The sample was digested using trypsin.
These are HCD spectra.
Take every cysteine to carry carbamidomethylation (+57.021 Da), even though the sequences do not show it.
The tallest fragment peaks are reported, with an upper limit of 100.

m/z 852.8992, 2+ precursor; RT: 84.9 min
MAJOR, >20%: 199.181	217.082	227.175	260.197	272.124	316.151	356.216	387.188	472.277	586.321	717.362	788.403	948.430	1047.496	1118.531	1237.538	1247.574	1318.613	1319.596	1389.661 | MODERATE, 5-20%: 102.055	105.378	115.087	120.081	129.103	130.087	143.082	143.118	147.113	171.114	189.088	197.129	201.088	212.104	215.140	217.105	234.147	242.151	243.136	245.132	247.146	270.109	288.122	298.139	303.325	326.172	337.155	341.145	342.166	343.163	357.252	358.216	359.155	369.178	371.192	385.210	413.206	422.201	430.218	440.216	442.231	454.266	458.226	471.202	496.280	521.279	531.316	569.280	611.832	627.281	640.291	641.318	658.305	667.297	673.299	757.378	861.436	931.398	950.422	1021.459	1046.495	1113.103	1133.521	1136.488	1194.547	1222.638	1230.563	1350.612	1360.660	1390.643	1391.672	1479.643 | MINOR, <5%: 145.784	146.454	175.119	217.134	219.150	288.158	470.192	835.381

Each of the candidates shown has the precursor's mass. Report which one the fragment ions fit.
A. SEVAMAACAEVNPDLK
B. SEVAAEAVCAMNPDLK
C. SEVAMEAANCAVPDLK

Answer: B, SEVAAEAVCAMNPDLK. Matching b and y ions: 9 for A, 18 for B and 8 for C.

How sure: 0.99
Fragment assignments:
m/z 102.055: immonium E
m/z 115.087: internal AA-CO
m/z 129.103: y1-H2O
m/z 130.087: y1-NH3
m/z 143.082: internal AA
m/z 143.118: internal VA-CO
m/z 147.113: y1
m/z 171.114: internal VA
m/z 189.088: a2
m/z 201.088: internal AE
m/z 212.104: internal NP
m/z 217.082: b2
m/z 242.151: internal VAA
m/z 260.197: y2
m/z 272.124: internal AAE
m/z 288.158: a3
m/z 298.139: b3-H2O
m/z 316.151: b3
m/z 326.172: internal PDL
m/z 343.163: internal AAEA
m/z 369.178: b4-H2O
m/z 371.192: internal EVAA
m/z 387.188: b4
m/z 440.216: b5-H2O
m/z 454.266: y4-H2O
m/z 458.226: b5
m/z 472.277: y4
m/z 586.321: y5
m/z 640.291: b7-H2O
m/z 658.305: b7
m/z 717.362: y6
m/z 757.378: b8
m/z 788.403: y7
m/z 931.398: y8-NH3
m/z 948.430: y8
m/z 1047.496: y9
m/z 1118.531: y10
m/z 1230.563: y11-NH3
m/z 1247.574: y11
m/z 1318.613: y12
m/z 1389.661: y13